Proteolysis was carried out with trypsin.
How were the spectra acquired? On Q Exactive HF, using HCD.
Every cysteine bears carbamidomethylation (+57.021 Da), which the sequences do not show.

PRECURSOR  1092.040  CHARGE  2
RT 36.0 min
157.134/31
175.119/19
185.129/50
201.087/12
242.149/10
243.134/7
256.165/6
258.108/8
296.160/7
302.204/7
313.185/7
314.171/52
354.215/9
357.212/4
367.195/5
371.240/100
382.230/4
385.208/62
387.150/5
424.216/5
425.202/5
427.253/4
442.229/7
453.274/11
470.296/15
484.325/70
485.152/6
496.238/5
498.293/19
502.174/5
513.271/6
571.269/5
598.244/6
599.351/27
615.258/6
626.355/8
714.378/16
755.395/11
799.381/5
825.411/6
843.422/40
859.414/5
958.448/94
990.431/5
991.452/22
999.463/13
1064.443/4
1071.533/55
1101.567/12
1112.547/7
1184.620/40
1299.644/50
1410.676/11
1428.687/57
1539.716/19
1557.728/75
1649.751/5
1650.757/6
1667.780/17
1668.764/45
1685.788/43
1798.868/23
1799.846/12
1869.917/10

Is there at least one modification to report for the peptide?
None to report.

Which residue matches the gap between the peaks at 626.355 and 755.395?
Spacing 129.040 -> glutamate (E), residue mass 129.043.

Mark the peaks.
y3 371.240, y8 958.448, y13 1557.728, y4 484.325, b4 385.208, y12 1428.687, y9 1071.533, b3 314.171, y11 1299.644, b2 185.129, y14-NH3 1668.764, y14 1685.788, y10 1184.620, y7 843.422, a2 157.134, y5 599.351, y15 1798.868, b5 498.293, y1 175.119, y13-H2O 1539.716, y14-H2O 1667.780, y6 714.378, a5 470.296, b9 999.463, int(EA) 201.087, b7 755.395, y12-H2O 1410.676, int(LQ) 242.149, y16 1869.917, y3-NH3 354.215, int(QE) 258.108, b6 626.355, b3-H2O 296.160, b10 1112.547, int(EALQ) 442.229, int(ALQ) 313.185, int(LE) 243.134, y7-H2O 825.411, b4-H2O 367.195, int(QEED) 502.174, int(QEE) 387.150, a4 357.212, int(LEAL) 427.253

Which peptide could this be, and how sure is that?
ALEALQEEDLIDEDDIPVR, probability 0.99

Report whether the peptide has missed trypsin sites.
No.

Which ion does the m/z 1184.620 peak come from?
The ion at m/z 1184.620 is y10, corresponding to the last 10 residues (LIDEDDIPVR), charge 1+.

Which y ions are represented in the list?
y1, y3, y4, y5, y6, y7, y8, y9, y10, y11, y12, y13, y14, y15 and y16.

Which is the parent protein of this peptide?
Uncharacterized protein (C4A, A0A452SGC6, Ursus americanus), residues 755 to 773 (other genes whose proteins hold it: 1).